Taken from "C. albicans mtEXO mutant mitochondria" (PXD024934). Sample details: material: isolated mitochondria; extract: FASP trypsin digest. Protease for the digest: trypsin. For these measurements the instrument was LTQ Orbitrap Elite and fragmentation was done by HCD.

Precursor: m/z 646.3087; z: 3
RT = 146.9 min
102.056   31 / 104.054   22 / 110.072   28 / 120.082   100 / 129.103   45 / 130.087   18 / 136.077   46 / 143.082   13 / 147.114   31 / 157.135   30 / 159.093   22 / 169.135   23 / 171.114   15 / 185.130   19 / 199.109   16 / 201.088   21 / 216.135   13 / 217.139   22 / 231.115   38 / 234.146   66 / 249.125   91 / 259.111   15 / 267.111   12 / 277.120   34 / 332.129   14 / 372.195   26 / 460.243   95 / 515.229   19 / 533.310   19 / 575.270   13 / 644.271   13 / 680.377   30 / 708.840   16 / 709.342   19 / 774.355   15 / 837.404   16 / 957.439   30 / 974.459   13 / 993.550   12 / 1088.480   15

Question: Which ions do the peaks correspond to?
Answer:
147.114,y1 +K
234.146,y2 +S
460.243,y4 +PE
575.270,y5 +D
837.404,y7 +YV
974.459,y8 +H
708.840,y12++
774.355,y13++ +M
277.120,b2 +EF
129.103,y1-H2O
130.087,y1-NH3
216.135,y2-H2O
957.439,y8-NH3
259.111,b2-H2O
372.195,b3-H2O
102.056,a1
249.125,a2
201.088,internal-AE
267.111,internal-EH
332.129,internal-MAE
515.229,internal-HYVD
104.054,imm. M
110.072,imm. H
120.082,imm. F
136.077,imm. Y
709.342,y12++ isotope

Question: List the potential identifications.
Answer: EFLMAEIEHYVDPESK
Confidence: confident

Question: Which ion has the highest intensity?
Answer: That's imm. F at m/z 120.082, in other words the immonium ion of phenylalanine.

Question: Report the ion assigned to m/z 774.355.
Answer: Assignment for m/z 774.355: y13++, i.e. the last 13 residues (MAEIEHYVDPESK), charge 2+.

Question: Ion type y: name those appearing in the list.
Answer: y1, y2, y4, y5, y7, y8, y12 and y13.

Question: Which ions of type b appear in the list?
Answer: b2.